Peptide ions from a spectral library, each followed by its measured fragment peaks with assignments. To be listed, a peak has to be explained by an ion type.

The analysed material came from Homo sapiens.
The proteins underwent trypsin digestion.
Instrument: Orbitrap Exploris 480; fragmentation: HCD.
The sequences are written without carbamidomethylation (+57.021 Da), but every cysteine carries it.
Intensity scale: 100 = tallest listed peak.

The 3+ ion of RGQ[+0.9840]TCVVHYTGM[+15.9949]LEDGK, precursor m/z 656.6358
129.102 : 19 [y1-18]
136.076 : 10 [imm(Y)]
147.113 : 11 [y1]
204.134 : 38 [y2]
302.134 : 9 [y3-17]
319.161 : 17 [y3]
470.227 : 63 [b8^2]
551.760 : 21 [b9^2]
583.760 : 18 [y10^2]
602.282 : 11 [b10^2]
604.251 : 11 [b5]
635.303 : 100 [prec-64^3]
650.634 : 18 [prec-18^3]
703.317 : 11 [b6]
760.853 : 11 [b13^2]
774.394 : 13 [a7]
802.389 : 68 [b7]
866.390 : 25 [y8]
882.889 : 25 [b15^2]
939.446 : 11 [b8]
965.451 : 9 [y9-64]
1029.454 : 30 [y9]
1166.510 : 9 [y10]
Confidence: 0.95